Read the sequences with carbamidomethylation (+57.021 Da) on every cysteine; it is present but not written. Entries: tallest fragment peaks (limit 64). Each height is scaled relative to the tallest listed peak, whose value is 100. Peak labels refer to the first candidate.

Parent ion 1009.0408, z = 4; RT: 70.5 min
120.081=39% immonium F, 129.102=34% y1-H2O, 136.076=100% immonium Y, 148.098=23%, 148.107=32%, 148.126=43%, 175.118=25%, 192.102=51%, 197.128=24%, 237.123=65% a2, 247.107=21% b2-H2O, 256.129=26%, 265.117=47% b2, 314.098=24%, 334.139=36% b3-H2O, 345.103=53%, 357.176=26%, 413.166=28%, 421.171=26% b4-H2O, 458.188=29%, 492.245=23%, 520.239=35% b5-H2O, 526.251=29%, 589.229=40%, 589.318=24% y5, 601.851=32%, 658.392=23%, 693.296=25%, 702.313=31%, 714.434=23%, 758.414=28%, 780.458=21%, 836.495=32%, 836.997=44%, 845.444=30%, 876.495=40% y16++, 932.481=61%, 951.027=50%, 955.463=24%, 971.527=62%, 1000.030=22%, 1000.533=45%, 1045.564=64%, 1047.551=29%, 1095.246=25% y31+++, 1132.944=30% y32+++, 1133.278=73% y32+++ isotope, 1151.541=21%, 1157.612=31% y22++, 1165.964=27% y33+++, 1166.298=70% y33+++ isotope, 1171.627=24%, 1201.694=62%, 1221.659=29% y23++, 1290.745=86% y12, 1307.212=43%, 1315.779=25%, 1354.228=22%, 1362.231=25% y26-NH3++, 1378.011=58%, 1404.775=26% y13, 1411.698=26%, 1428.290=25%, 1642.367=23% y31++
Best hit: YTSSVVIDESVIQGIKDAASFAPLHNPAHLIGIEEALK
Est. probability: 90%
Other candidates: none found
PTMs: none
Formula: C182H290N46O57
Precursor mass error: +3.3 ppm
Explained intensity: 39%
Bonds covered: 10 of 37
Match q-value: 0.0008
Protein's organism: Escherichia coli
Observed mass: 4032.134 Da

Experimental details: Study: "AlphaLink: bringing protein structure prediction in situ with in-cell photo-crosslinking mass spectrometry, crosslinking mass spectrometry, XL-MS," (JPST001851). The sample material stems from Escherichia coli. Conditions of this sample: run type: fraction series; strain: K12; material: cells; treatment: photo-leucine labelling and in-cell UV crosslinking; dose: 0.75 mM photo-leucine; time: 22 h growth; medium: M9 minimal medium with 0.2% glucose; extract: membrane fraction, crosslinked peptides enriched by SCX and SEC; fraction: SCX20_SEC6. The peptides result from digestion with trypsin. The measurements were made on Orbitrap Fusion Lumos.